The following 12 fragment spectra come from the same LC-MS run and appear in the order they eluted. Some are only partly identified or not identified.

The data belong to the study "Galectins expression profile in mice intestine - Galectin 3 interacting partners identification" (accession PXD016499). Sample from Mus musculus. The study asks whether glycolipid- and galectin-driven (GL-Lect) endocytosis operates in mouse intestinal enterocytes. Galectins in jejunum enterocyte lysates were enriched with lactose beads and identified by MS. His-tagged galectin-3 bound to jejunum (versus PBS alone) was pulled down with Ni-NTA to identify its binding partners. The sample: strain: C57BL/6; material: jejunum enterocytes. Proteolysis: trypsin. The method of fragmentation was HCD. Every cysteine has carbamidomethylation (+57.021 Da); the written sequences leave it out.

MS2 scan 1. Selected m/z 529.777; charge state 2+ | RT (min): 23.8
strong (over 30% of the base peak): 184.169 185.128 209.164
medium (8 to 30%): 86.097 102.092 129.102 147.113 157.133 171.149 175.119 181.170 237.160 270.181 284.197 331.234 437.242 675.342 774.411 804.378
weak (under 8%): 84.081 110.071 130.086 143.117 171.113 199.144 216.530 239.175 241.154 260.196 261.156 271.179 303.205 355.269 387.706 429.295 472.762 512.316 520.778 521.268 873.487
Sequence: none found

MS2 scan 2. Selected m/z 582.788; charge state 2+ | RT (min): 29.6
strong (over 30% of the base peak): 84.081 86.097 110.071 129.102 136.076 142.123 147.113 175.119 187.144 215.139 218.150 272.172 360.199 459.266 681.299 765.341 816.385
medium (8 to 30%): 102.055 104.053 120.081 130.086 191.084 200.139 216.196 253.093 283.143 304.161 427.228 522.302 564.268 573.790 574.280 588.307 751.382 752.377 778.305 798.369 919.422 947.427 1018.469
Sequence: (ac)-RLDSGSASMAK
Chance of being right: 30%
Ions assigned: {"y1": 147.113, "y2": 218.150, "b3": 427.228, "b8": 816.385, "b9": 947.427, "b10": 1018.469, "y1-H2O": 129.102, "y1-NH3": 130.086, "y2-H2O": 200.139, "b8-H2O": 798.369, "precursor-H2O(2+)": 573.790, "precursor-NH3(2+)": 574.280, "immonium K-NH3": 84.081, "immonium L/I": 86.097, "immonium M": 104.053}

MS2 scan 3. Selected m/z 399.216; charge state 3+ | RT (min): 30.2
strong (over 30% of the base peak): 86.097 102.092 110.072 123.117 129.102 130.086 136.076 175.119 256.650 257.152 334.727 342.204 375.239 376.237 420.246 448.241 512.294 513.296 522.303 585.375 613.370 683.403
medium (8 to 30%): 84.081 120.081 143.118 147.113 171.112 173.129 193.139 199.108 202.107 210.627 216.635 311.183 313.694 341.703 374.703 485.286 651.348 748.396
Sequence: (+26)-RGAHPEAYLR
Chance of being right: 70%
Ions assigned: {"y1": 175.119, "y4": 522.303, "y5": 651.348, "y6": 748.396, "y6(2+)": 374.703, "b3": 311.183, "b4": 448.241, "a4": 420.246, "immonium L/I": 86.097, "immonium H": 110.072, "immonium Y": 136.076}

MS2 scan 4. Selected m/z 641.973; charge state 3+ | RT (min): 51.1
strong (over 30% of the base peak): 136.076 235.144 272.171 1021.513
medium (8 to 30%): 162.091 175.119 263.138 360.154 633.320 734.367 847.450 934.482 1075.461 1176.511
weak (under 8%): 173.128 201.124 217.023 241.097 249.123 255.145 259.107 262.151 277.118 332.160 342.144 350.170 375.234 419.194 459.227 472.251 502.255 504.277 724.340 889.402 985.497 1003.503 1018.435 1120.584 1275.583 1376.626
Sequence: (ac)-FSTVTGESGSADTVRDPR
Chance of being right: 40%
Ions assigned: {"y1": 175.119, "y2": 272.171, "y14(2+)": 724.340, "b2": 277.118, "y2-NH3": 255.145, "b2-H2O": 259.107, "b3-H2O": 360.154, "b4-H2O": 459.227, "a1": 162.091, "a2": 249.123, "a3": 350.170, "internal-DTVR": 472.251}

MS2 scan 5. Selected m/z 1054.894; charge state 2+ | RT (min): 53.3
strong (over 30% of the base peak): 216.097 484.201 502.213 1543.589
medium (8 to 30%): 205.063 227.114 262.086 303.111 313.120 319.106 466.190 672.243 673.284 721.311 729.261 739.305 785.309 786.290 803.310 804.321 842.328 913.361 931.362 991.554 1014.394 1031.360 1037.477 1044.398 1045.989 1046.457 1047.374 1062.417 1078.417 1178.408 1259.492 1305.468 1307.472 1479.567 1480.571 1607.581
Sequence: EEKDPGM(diox)GAMGGMGGGMGGGM(ox)F
Chance of being right: 30%
Alternatives: EEKDPGM(diox)GAMGGMGGGM(ox)GGGMF [5%]
Localization is not certain.
Ions assigned (top candidate): {"y2": 313.120, "y7": 672.243, "y8": 729.261, "y9": 786.290, "y12": 1031.360, "y18": 1607.581, "b4": 502.213, "b10": 1078.417, "b4-H2O": 484.201, "b13-H2O": 1305.468, "internal-GGM(ox)": 262.086, "internal-GGMG": 303.111, "internal-GGGM(ox)": 319.106}

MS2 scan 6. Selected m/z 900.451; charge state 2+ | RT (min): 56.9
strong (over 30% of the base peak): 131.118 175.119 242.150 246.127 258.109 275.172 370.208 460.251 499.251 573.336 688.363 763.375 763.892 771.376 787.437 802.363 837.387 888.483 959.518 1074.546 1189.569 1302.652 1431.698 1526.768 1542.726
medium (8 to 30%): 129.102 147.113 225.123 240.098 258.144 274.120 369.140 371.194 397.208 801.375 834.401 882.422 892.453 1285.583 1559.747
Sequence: CIPALDSLKPAN(deam)EDQK
Chance of being right: 30%
Ions assigned: {"y1": 147.113, "y2": 275.172, "y7": 802.363, "y14": 1526.768, "y14(2+)": 763.892, "b2": 274.120, "b14(2+)": 763.375, "y1-H2O": 129.102, "y2-NH3": 258.144, "a2": 246.127, "internal-PALD": 397.208}

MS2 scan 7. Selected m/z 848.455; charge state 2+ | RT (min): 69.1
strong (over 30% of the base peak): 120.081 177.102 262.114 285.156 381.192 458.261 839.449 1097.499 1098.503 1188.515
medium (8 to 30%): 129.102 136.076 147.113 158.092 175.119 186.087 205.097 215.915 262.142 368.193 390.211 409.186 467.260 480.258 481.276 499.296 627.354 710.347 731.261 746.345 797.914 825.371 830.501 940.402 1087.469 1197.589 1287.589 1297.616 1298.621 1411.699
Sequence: (ac)-LSAEERDQLLPNLR
Chance of being right: 25%
Ions assigned: {"y1": 175.119, "y4": 499.296, "y10(2+)": 627.354, "b10": 1197.589, "y1-NH3": 158.092, "b6-H2O": 710.347, "b7-H2O": 825.371, "precursor-H2O(2+)": 839.449}

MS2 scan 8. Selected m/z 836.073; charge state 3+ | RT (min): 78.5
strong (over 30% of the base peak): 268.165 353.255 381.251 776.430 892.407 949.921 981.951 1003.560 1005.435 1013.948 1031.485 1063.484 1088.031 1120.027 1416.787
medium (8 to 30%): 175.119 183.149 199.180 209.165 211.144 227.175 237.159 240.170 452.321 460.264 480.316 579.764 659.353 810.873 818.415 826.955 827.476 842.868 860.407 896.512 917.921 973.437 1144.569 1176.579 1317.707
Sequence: GPLLVQDVVFTDEM(diox)AHFDRER
Chance of being right: 35%
Ions assigned: {"y1": 175.119, "y3": 460.264, "y13(2+)": 842.868, "y14(2+)": 892.407, "y15(2+)": 949.921, "y16(2+)": 1013.948, "y17(2+)": 1063.484, "y18(2+)": 1120.027, "y19(2+)": 1176.579, "b3": 268.165, "b4": 381.251, "b5": 480.316, "y16-NH3(2+)": 1005.435, "a3": 240.170, "a4": 353.255, "a5": 452.321, "internal-PL-CO": 183.149, "internal-LL-CO": 199.180, "internal-PL": 211.144, "internal-LL": 227.175}

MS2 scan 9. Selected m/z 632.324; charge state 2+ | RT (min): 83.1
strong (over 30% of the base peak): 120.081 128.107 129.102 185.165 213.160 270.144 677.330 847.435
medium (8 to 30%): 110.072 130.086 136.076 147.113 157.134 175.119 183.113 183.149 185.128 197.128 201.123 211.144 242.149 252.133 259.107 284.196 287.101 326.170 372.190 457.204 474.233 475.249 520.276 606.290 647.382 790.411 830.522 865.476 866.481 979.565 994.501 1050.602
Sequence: (ac)-LNFGLAMEQAK
Chance of being right: 85%
From protein: Triokinase/FMN cyclase (Tkfc, Q8VC30)
Ions assigned: {"y1": 147.113, "y4": 475.249, "y5": 606.290, "y6": 677.330, "y7": 790.411, "y8": 847.435, "y9": 994.501, "b2": 270.144, "b4": 474.233, "y1-H2O": 129.102, "y1-NH3": 130.086, "y2-NH3": 201.123, "b2-H2O": 252.133, "b4-NH3": 457.204, "a1": 128.107, "a2": 242.149, "internal-LA-CO": 157.134, "internal-LA": 185.128, "immonium F": 120.081}

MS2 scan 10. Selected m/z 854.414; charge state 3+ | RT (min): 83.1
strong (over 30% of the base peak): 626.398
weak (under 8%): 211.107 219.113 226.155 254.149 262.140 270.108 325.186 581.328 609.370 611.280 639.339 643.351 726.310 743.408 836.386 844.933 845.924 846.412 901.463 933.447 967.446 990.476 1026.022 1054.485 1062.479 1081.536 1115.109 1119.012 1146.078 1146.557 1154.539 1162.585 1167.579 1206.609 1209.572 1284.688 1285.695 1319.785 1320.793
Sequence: (+26)-VQALEEANNDLENKIQDWYDK
Chance of being right: 35%
Ions assigned: {"y2": 262.140, "y4": 611.280, "y5": 726.310, "y7": 967.446, "y9": 1209.572, "y15(2+)": 933.447, "y17(2+)": 1062.479, "y18(2+)": 1119.012, "y19(2+)": 1154.539, "b2": 254.149, "b3": 325.186, "b15-NH3(2+)": 845.924, "a2": 226.155}

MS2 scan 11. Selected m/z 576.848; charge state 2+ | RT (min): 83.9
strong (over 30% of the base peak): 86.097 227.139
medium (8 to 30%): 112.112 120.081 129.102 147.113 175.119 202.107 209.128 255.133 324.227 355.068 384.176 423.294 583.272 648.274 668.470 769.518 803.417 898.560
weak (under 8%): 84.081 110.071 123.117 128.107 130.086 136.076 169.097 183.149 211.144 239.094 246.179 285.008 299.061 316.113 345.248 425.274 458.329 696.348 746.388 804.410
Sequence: (+26)-DLETPIIVVK
Chance of being right: 85%
From protein: Villin-1 (Vil1, Q62468)
Ions assigned: {"y1": 147.113, "y2": 246.179, "y3": 345.248, "y4": 458.329, "y6": 668.470, "y7": 769.518, "y8": 898.560, "b2": 255.133, "b3": 384.176, "y1-H2O": 129.102, "y1-NH3": 130.086, "a2": 227.139, "internal-PI-CO": 183.149, "internal-PI": 211.144, "internal-PII": 324.227, "internal-PIIV": 423.294, "internal-TPII": 425.274, "immonium K-NH3": 84.081, "immonium L/I": 86.097}

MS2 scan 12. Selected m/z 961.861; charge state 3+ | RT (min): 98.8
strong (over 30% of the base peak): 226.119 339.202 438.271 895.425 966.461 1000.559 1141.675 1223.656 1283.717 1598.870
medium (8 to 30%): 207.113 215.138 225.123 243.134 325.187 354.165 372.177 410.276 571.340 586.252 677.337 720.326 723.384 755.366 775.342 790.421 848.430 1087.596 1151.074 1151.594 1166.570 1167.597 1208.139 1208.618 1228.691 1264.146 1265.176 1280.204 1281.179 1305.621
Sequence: VPQLPGFSW(diox)IKPCLSPPNIVYIGLR
Chance of being right: 35%
Ions assigned: {"y10": 1141.675, "y10(2+)": 571.340, "y11": 1228.691, "y14": 1598.870, "y21(2+)": 1223.656, "y22(2+)": 1280.204, "b3": 325.187, "b4": 438.271, "a4": 410.276, "internal-PQL": 339.202}